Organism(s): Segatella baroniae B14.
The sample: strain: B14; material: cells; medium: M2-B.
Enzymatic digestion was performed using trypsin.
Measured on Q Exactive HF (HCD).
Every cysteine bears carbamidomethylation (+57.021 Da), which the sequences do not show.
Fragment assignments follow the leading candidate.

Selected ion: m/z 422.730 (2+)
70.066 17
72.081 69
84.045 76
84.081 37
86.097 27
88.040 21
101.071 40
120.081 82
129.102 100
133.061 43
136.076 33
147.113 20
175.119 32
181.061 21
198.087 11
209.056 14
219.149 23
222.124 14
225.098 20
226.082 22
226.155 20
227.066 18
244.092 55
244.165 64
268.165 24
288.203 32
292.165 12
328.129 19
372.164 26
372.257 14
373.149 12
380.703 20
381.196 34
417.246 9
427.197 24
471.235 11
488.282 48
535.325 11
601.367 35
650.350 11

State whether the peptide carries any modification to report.
Negative.

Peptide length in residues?
Length: 7 residues.

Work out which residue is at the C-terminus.
The residue is arginine (R).

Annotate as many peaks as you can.
175.119	y1
288.203	y2
417.246	y3
488.282	y4
601.367	y5
244.092	b2
226.082	b2-H2O
227.066	b2-NH3
88.040	a1
84.045	imm. E-H2O
86.097	imm. L/I
101.071	imm. Q

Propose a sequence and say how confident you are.
DQIAELR (confidence 99%)

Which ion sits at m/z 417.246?
It is y3 at m/z 417.246: the last 3 residues (ELR), charge 1+.